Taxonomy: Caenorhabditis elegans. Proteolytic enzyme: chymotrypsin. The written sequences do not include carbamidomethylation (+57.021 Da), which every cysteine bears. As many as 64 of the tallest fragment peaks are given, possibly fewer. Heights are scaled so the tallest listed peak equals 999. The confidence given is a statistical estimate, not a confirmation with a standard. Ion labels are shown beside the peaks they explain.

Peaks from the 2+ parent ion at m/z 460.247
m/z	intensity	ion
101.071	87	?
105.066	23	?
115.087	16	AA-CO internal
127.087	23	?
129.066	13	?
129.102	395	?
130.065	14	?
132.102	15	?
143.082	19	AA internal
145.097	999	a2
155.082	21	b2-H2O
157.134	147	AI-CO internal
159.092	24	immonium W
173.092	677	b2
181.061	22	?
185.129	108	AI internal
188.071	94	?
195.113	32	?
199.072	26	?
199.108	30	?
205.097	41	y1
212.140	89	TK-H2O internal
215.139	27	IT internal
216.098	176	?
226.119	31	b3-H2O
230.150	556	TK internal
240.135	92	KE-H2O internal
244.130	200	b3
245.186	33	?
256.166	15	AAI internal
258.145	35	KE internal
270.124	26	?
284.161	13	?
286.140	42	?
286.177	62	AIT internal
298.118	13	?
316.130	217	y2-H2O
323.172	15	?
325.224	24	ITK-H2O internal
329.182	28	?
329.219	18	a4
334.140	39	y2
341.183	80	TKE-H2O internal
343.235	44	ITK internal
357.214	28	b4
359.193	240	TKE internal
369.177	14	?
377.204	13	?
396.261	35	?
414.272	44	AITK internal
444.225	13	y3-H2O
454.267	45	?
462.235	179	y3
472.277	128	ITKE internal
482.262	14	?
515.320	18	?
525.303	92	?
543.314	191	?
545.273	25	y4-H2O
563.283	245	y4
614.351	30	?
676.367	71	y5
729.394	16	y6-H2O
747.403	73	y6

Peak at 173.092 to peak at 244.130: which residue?
Gap: 71.038 | Match: alanine (A) | Residue mass: 71.037

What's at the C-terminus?
Tryptophan [W].

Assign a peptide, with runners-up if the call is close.
#1 TAAITKEW: 0.99

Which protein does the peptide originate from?
Probable citrate synthase, mitochondrial (cts-1, P34575), residues 136 to 143.

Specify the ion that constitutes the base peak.
The ion observed at m/z 145.097 is a2. It represents the first 2 residues (TA), charge 1+, minus CO.

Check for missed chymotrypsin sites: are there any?
Missed cleavages: none.

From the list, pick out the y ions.
y1, y2, y3, y4, y5 and y6.